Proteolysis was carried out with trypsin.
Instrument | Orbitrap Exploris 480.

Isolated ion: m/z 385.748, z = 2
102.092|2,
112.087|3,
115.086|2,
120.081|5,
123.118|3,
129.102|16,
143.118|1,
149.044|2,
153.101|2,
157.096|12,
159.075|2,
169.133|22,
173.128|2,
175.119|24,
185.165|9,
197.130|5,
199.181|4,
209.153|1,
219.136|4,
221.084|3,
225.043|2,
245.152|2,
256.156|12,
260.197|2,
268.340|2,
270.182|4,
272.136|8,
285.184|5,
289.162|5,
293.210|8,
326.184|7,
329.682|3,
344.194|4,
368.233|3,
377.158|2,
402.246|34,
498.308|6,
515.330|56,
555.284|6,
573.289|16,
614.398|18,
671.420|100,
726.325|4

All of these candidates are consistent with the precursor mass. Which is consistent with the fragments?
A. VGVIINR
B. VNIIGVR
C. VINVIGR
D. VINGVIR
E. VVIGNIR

The answer is A. b and y ions matched to peaks: 7 for A, 2 for B, 2 for C, 2 for D and 3 for E.

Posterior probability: 99%
Marked peaks: {"immonium R-NH3": 112.087, "a2+": 129.102, "b2+": 157.096, "y1+": 175.119, "internal GVI": 270.182, "y2-NH3+": 272.136, "y2+": 289.162, "y3+": 402.246, "y4-NH3+": 498.308, "y4+": 515.330, "y5+": 614.398, "y6+": 671.420}